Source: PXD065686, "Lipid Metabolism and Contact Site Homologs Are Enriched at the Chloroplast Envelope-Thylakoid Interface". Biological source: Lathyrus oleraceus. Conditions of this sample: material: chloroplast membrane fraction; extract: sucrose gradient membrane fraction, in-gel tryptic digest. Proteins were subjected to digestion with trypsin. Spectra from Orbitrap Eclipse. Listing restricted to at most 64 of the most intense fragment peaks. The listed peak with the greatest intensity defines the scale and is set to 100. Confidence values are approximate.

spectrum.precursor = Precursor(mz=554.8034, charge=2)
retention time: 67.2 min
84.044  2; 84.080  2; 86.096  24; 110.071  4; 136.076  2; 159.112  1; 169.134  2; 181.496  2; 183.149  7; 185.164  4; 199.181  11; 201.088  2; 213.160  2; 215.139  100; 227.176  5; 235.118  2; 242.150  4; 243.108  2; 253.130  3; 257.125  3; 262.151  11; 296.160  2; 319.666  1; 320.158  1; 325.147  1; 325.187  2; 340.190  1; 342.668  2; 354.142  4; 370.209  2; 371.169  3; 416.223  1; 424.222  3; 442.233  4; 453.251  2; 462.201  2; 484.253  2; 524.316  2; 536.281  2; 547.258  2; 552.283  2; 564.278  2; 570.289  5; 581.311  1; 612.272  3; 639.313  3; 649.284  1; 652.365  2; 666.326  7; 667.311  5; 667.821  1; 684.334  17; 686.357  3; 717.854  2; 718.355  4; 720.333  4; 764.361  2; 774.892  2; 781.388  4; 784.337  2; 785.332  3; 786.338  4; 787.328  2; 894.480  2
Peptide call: EALQQNPIPV
Match confidence: 0.99
Modifications: none
Theoretical neutral mass: 1107.5924 Da
Matched intensity: 64%
Bonds covered: 6 of 9
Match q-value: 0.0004
Order taken from the database: E1-A2, L3-Q4, P9-V10
Identified fragments: 215.139 [y2], 201.088 [b2], 442.233 [b4], 570.289 [b5], 684.334 [b6], 781.388 [b7], 894.480 [b8], 296.160 [b3-18], 424.222 [b4-18], 552.283 [b5-18], 666.326 [b6-18], 667.311 [b6-17], 764.361 [b7-17], 242.150 [internal LQ], 243.108 [internal QN], 257.125 [internal QQ], 325.187 [internal NPI], 370.209 [internal LQQ], 371.169 [internal QQN], 453.251 [internal QNPI], 484.253 [internal LQQN], 84.044 [immonium E-18], 86.096 [immonium L/I]